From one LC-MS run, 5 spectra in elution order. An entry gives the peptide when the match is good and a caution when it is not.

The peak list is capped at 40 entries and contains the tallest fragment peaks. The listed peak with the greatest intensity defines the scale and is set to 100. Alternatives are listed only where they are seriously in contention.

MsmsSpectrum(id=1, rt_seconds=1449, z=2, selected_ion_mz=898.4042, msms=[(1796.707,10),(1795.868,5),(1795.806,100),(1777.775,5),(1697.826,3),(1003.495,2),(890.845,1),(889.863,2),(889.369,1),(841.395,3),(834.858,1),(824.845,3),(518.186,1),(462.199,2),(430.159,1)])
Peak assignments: 1003.495 [y8], 1795.806 [p]
Peptide call: DRENYDRGY[Phospho]SSLLK, outside chance; or DRENYDRGYSS[Phospho]LLK, outside chance; or DRENYDRGYS[Phospho]SLLK, outside chance
Measured neutral mass: 1794.794 Da

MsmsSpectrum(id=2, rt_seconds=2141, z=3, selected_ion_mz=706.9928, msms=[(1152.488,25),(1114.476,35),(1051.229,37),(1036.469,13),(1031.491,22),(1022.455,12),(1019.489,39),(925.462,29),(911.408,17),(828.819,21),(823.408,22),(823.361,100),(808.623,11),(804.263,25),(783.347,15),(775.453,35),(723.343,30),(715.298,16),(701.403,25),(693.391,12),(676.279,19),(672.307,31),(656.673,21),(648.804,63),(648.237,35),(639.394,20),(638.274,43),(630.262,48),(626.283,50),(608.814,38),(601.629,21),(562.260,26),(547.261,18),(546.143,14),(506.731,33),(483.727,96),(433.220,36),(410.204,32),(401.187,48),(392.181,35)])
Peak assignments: 783.347 [b6], 823.361 [y6], 911.408 [b7], 1036.469 [y8]
Peptide call: AVQLY[Phospho]QQTANVFENEER, probable
Modified residues: phosphorylation on Y5
Bond coverage: 4 of 16
Measured neutral mass: 2117.957 Da
Order taken from the database: A1-Q6, T8-A9, N10-V11, F12-R17

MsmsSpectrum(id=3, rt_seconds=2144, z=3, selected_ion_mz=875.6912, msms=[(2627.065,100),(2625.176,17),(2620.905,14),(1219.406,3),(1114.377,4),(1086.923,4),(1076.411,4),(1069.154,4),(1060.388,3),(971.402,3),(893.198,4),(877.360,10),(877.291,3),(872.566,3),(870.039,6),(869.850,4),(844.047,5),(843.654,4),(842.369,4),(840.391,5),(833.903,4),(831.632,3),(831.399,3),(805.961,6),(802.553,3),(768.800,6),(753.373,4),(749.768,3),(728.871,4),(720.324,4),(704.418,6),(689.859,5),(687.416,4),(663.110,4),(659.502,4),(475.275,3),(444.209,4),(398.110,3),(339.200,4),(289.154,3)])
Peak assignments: 339.200 [b3], 444.209 [y6²⁺], 840.391 [b7], 869.850 [b14²⁺], 971.402 [y14²⁺]
Peptide call: LPQDDDRPADEY[Phospho]DQPWEWNR, uncertain
Measured neutral mass: 2624.052 Da

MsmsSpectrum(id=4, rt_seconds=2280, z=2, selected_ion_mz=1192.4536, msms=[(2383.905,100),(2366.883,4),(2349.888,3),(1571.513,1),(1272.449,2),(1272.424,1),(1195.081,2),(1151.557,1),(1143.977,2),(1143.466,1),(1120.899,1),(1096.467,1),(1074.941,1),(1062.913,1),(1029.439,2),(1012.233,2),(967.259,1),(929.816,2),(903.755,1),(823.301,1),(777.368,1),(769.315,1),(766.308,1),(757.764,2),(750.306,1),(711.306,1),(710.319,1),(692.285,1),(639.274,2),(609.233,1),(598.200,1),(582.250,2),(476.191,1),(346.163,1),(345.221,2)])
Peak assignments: 476.191 [b4-H2O], 582.250 [y4], 609.233 [b5], 639.274 [y5], 750.306 [y6-H2O], 1029.439 [y8], 1143.466 [p-H3PO4²⁺], 1143.977 [p-H3PO4²⁺ isotope], 1272.449 [y9], 2383.905 [p]
Peptide call: NFTMDTESSVY[Phospho]NFEGEDYR, favoured; or NFTMDTESS[Phospho]VYNFEGEDYR, outside chance
Measured neutral mass: 2382.893 Da

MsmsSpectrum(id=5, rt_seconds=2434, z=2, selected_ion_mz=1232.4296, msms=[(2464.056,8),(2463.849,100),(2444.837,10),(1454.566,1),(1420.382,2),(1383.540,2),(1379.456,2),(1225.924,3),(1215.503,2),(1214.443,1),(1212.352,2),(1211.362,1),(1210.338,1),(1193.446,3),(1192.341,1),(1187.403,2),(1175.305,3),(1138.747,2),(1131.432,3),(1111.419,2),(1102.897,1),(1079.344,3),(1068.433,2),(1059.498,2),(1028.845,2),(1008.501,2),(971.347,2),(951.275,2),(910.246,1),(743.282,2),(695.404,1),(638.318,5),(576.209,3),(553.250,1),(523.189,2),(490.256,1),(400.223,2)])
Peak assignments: 490.256 [y4], 523.189 [b4], 576.209 [b5-H2O], 971.347 [y15²⁺], 1068.433 [y8], 1383.540 [y11], 2463.849 [p]
Peptide call: EMFDAEY[Phospho]DEGESTY[Phospho]FDDLK, uncertain; or EMFDAEY[Phospho]DEGES[Phospho]TYFDDLK, outside chance; or EMFDAEY[Phospho]DEGEST[Phospho]YFDDLK, outside chance
Measured neutral mass: 2462.845 Da

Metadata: Organism of origin: Homo sapiens. Conditions of this sample: strain: HEK293T; material: cell lysate; extract: TiO2 phosphopeptide enrichment. The sample was digested using trypsin.